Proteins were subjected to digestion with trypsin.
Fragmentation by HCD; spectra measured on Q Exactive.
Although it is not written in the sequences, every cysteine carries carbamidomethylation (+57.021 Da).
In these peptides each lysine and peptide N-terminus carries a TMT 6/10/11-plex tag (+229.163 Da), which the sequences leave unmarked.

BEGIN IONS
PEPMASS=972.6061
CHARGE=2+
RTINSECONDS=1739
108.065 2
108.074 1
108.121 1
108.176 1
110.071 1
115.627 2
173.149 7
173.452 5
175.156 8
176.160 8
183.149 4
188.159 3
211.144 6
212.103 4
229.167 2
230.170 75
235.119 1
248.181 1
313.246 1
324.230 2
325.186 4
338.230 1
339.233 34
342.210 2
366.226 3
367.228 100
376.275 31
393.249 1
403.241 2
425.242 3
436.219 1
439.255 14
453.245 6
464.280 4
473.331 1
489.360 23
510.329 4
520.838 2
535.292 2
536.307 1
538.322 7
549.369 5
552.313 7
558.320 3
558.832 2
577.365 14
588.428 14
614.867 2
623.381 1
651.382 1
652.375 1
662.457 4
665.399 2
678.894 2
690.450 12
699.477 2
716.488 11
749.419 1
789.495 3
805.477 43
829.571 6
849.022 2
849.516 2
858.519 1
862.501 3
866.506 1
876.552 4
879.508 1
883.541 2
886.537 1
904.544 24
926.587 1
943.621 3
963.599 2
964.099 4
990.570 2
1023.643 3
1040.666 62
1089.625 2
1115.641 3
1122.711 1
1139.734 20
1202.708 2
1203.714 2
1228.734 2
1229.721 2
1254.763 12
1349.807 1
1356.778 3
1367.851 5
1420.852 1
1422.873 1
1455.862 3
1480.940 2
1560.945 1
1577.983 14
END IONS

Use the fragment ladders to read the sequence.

The uncharged mass of the precursor at m/z 972.6061 (2+) is 1943.198 Da.

Stepping through the y ions from the C-terminus, beginning from water plus a proton (19.018):
y1 376.275: +357.257 = K(+229.16)
y2 489.360: +113.085 = L/I
y3 588.428: +99.068 = V
y4 716.488: +128.060 = Q
y5 829.571: +113.083 = L/I
y6 943.621: +114.050 = N
y7 1040.666: +97.045 = P
y8 1139.734: +99.068 = V
y9 1254.763: +115.029 = D
y10 1367.851: +113.088 = L/I
y11 1480.940: +113.089 = L/I
y12 1577.983: +97.043 = P
MH+ - last y ion: 366.22 = H with the terminal +229.16

The b-ion series, read from the N-terminus, with a start of 1.007 (one proton):
b1 367.228: +366.221 = H with the terminal +229.16
b2 464.280: +97.052 = P
b3 577.365: +113.085 = L/I
b4 690.450: +113.085 = L/I
b5 805.477: +115.027 = D
b6 904.544: +99.067 = V
b8 1115.641: +211.097 = a gap (could be N + P, in either order)
b9 1228.734: +113.093 = L/I
b10 1356.778: +128.044 = Q
b11 1455.862: +99.084 = V
From the final b ion to the full peptide (MH+, water subtracted): 470.33 = a gap (could be K(+229.16) + L/I, in either order)

Matched to HPLIDVPNLQVIK, 1943.197 Da calc. Caveat: nothing in these steps tells L from I.

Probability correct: 0.99
Peak assignments: 110.071 [immonium H] | 183.149 [int. PL-CO] | 211.144 [int. PL] | 212.103 [int. PN] | 230.170 [whole tag] | 324.230 [int. PLI] | 325.186 [int. PNL] | 339.233 [a(1)] | 367.228 [b(1)] | 376.275 [y(1)] | 425.242 [int. IDVP] | 439.255 [int. PLID] | 453.245 [int. PNLQ] | 464.280 [b(2)] | 489.360 [y(2)] | 520.838 [y(7) 2+] | 538.322 [int. PLIDV] | 549.369 [a(3)] | 552.313 [int. PNLQV] | 558.320 [b(8) 2+] | 577.365 [b(3)] | 588.428 [y(3)] | 614.867 [b(9) 2+] | 662.457 [a(4)] | 665.399 [int. PNLQVI] | 678.894 [b(10) 2+] | 690.450 [b(4)] | 716.488 [y(4)] | 789.495 [y(12) 2+] | 805.477 [b(5)] | 829.571 [y(5)] | 876.552 [a(6)] | 886.537 [b(6)-H2O] | 904.544 [b(6)] | 926.587 [y(6)-NH3] | 943.621 [y(6)] | 963.599 [prec-H2O 2+] | 964.099 [prec-NH3 2+] | 1023.643 [y(7)-NH3] | 1040.666 [y(7)] | 1115.641 [b(8)] | 1122.711 [y(8)-NH3] | 1139.734 [y(8)] | 1228.734 [b(9)] | 1254.763 [y(9)] | 1356.778 [b(10)] | 1367.851 [y(10)] | 1455.862 [b(11)] | 1480.940 [y(11)] | 1560.945 [y(12)-NH3] | 1577.983 [y(12)]